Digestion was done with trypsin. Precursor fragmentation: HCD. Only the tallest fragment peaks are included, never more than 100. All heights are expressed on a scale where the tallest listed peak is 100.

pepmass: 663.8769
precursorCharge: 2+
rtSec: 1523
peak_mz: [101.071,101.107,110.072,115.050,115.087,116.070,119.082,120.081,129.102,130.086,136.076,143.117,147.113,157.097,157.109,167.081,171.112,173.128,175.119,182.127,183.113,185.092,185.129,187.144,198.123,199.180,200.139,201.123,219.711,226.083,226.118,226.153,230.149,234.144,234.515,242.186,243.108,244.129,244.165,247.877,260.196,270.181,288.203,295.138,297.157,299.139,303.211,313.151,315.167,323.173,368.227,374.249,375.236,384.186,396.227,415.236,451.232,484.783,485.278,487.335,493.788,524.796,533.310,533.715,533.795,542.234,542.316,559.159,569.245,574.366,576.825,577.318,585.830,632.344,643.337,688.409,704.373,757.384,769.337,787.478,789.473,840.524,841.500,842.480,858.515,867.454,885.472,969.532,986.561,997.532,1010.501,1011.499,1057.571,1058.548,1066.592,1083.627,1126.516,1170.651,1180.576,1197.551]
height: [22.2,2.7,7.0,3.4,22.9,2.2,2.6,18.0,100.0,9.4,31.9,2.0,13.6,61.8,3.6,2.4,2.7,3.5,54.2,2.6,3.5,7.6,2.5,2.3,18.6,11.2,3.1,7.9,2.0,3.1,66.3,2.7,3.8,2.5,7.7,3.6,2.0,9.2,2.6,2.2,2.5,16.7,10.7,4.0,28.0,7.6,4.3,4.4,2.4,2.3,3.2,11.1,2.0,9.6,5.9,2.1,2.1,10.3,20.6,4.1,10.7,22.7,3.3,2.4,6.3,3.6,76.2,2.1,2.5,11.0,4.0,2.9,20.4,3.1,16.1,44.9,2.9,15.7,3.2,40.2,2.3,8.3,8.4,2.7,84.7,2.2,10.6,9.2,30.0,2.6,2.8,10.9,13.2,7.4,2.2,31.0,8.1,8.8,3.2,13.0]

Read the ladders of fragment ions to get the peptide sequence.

Given a precursor m/z of 663.8769 and a charge of 2+, the neutral mass equals 1325.739 Da.

y series, reading in from the C-terminus, initial value water plus a proton (19.018):
y1 175.119: +156.101 = R
y2 303.211: +128.092 = K
y3 374.249: +71.038 = A
y4 487.335: +113.086 = L/I
y5 574.366: +87.031 = S
y6 688.409: +114.043 = N
y7 787.478: +99.069 = V
y8 858.515: +71.037 = A
y9 986.561: +128.046 = Q
y10 1083.627: +97.066 = P
y11 1170.651: +87.024 = S
Intact peptide (MH+) less the final y ion: 156.10 = tentatively R, or G + V, order unknown

With a proton (1.007) as the starting point, the b ladder from the N-terminus reads:
b? 157.097: +156.090 = tentatively R, or G + V, order unknown
b? 244.129: +87.032 = S

From these steps alone: [gap 156.090]SPQAVNSLAKR. I and L are not distinguished.

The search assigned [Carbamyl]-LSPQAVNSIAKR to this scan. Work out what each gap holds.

156.090: [Carbamyl]-L, 156.090 by calculation
Its calculated mass is 1325.742 Da, and the precursor gives 1325.739.

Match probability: 99%
Assigned peaks:
| m/z | ion |
|---|---|
| 129.10 | a1 |
| 858.52 | y8 |
| 542.32 | y10++ |
| 226.12 | b2-H2O |
| 157.10 | b1 |
| 175.12 | y1 |
| 688.41 | y6 |
| 787.48 | y7 |
| 1083.63 | y10 |
| 986.56 | y9 |
| 297.16 | internal PQA |
| 101.07 | Imm-Q |
| 485.28 | y9-NH3++ |
| 585.83 | y11++ |
| 374.25 | y3 |
| 574.37 | y5 |
| 493.79 | y9++ |
| 484.78 | y9-H2O++ |
| 384.19 | internal SPQA |
| 244.13 | b2 |
| 1170.65 | y11 |
| 201.12 | internal SI |
| 185.09 | internal SP |
| 396.23 | internal PQAV |
| 313.15 | internal SPQ |
| 303.21 | y2 |
| 487.34 | y4 |
| 295.14 | internal SPQ-H2O |
| 576.83 | b11++ |
| 157.11 | y1-H2O |
| 183.11 | internal SI-H2O |
| 173.13 | internal SI-CO |
| 533.31 | y10-H2O++ |
| 200.14 | internal AK |
| 577.32 | y11-NH3++ |
| 171.11 | internal AV |
| 101.11 | Imm-K |
| 185.13 | internal IA |
| 315.17 | internal NSI |
| 167.08 | internal SP-H2O |
| 323.17 | b3-H2O |
| 1066.59 | y10-NH3 |
| 451.23 | b4-H2O |
| 143.12 | internal AV-CO |